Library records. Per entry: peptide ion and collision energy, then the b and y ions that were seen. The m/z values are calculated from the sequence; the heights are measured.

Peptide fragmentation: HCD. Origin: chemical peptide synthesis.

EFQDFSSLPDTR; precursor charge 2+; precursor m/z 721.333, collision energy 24
mz 1165.548 abund 140 y10
mz 1037.490 abund 430 y9
mz 954.420 abund 60 b8
mz 922.463 abund 280 y8
mz 841.336 abund 20 b7
mz 775.394 abund 729 y7
mz 754.304 abund 40 b6
mz 688.362 abund 340 y6
mz 667.272 abund 90 b5
mz 656.812 abund 20 y11^2+
mz 601.330 abund 190 y5
mz 583.278 abund 180 y10^2+
mz 520.204 abund 80 b4
mz 488.246 abund 999 y4
mz 405.177 abund 70 b3
mz 391.194 abund 30 y3
mz 277.118 abund 70 b2
mz 276.167 abund 230 y2
mz 175.119 abund 20 y1

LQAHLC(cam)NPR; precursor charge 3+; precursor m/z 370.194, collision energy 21
mz 796.388 abund 48 y6
mz 659.329 abund 258 y5
mz 546.245 abund 226 y4
mz 498.246 abund 709 y8^2+
mz 450.246 abund 48 b4
mz 434.216 abund 999 y7^2+
mz 398.698 abund 338 y6^2+
mz 386.215 abund 81 y3
mz 330.168 abund 48 y5^2+
mz 272.172 abund 81 y2
mz 242.150 abund 113 b2

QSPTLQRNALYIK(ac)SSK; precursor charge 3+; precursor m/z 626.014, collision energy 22
mz 880.514 abund 110 y7
mz 874.489 abund 80 y15^2+
mz 830.973 abund 999 y14^2+
mz 782.446 abund 50 y13^2+
mz 767.430 abund 370 y6
mz 731.922 abund 80 y12^2+
mz 675.380 abund 220 y11^2+
mz 611.351 abund 110 y10^2+
mz 604.366 abund 120 y5
mz 555.307 abund 30 b10^2+
mz 498.765 abund 10 b9^2+
mz 491.282 abund 80 y4
mz 440.761 abund 10 y7^2+
mz 384.219 abund 70 y6^2+
mz 321.177 abund 40 y3
mz 216.098 abund 190 b2
mz 147.113 abund 20 y1

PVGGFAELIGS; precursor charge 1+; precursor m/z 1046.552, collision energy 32
mz 941.509 abund 80 b10
mz 884.488 abund 260 b9
mz 771.404 abund 999 b8
mz 658.320 abund 759 b7
mz 529.277 abund 579 b6
mz 458.240 abund 460 b5
mz 311.171 abund 280 b4
mz 254.150 abund 240 b3
mz 197.128 abund 160 b2

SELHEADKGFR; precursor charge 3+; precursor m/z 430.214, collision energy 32
mz 959.469 abund 20 y8
mz 822.410 abund 410 y7
mz 782.332 abund 30 b7
mz 693.368 abund 270 y6
mz 667.305 abund 20 b6
mz 622.331 abund 100 y5
mz 601.302 abund 50 y10^2+
mz 596.267 abund 50 b5
mz 536.780 abund 300 y9^2+
mz 507.304 abund 380 y4
mz 480.238 abund 999 y8^2+
mz 467.225 abund 60 b4
mz 411.709 abund 80 y7^2+
mz 379.209 abund 609 y3
mz 347.188 abund 50 y6^2+
mz 322.187 abund 70 y2
mz 311.669 abund 30 y5^2+
mz 254.156 abund 80 y4^2+
mz 217.082 abund 370 b2
mz 175.119 abund 140 y1

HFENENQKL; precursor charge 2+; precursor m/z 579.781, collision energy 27
mz 1021.495 abund 549 y8
mz 899.364 abund 999 b7
mz 874.427 abund 519 y7
mz 771.306 abund 529 b6
mz 745.384 abund 100 y6
mz 657.263 abund 440 b5
mz 528.220 abund 180 b4
mz 502.298 abund 80 y4
mz 414.177 abund 110 b3
mz 386.156 abund 110 b6^2+
mz 329.135 abund 80 b5^2+
mz 285.135 abund 749 b2
mz 260.197 abund 480 y2

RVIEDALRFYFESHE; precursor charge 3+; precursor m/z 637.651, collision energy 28
mz 958.394 abund 28 y7
mz 882.447 abund 83 b14^2+
mz 877.923 abund 28 y14^2+
mz 813.917 abund 999 b13^2+
mz 770.401 abund 555 b12^2+
mz 707.325 abund 28 y11^2+
mz 705.880 abund 83 b11^2+
mz 684.367 abund 55 b6
mz 649.812 abund 500 y10^2+
mz 648.262 abund 28 y5
mz 613.330 abund 305 b5
mz 498.303 abund 55 b4
mz 477.280 abund 28 b8^2+
mz 372.151 abund 250 y3
mz 285.119 abund 222 y2
mz 148.060 abund 139 y1

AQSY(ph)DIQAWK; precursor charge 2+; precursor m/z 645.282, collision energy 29
mz 1090.460 abund 999 y8
mz 1003.428 abund 160 y7
mz 957.371 abund 20 b8
mz 760.399 abund 90 y6
mz 758.276 abund 70 b6
mz 609.763 abund 60 y9^2+
mz 545.734 abund 90 y8^2+
mz 532.288 abund 120 y4
mz 404.229 abund 210 y3
mz 333.192 abund 130 y2
mz 287.135 abund 40 b3
mz 200.103 abund 350 b2
mz 147.113 abund 110 y1

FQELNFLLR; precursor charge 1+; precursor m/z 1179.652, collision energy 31
mz 892.456 abund 160 b7
mz 779.372 abund 340 b6
mz 775.482 abund 799 y6
mz 548.355 abund 150 y4
mz 518.261 abund 330 b4
mz 405.177 abund 589 b3
mz 276.134 abund 360 b2
mz 175.119 abund 999 y1

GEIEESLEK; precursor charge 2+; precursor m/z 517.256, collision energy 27
mz 847.441 abund 769 y7
mz 734.357 abund 999 y6
mz 605.314 abund 480 y5
mz 476.271 abund 180 y4
mz 429.198 abund 40 b4
mz 424.224 abund 480 y7^2+
mz 389.239 abund 60 y3
mz 300.155 abund 150 b3
mz 276.155 abund 120 y2
mz 187.071 abund 490 b2
mz 147.113 abund 90 y1

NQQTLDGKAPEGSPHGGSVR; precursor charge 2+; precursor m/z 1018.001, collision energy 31
mz 1563.787 abund 111 y16
mz 1450.703 abund 166 y15
mz 1335.676 abund 361 y14
mz 1150.560 abund 666 y12
mz 1079.523 abund 999 y11
mz 956.480 abund 194 b9
mz 853.427 abund 250 y9
mz 796.406 abund 83 y8
mz 757.348 abund 55 b7
mz 709.374 abund 139 y7
mz 700.326 abund 83 b6
mz 668.342 abund 111 y14^2+
mz 540.265 abund 55 y11^2+
mz 475.262 abund 166 y5
mz 472.215 abund 166 b4
mz 371.167 abund 194 b3
mz 243.109 abund 222 b2
mz 175.119 abund 83 y1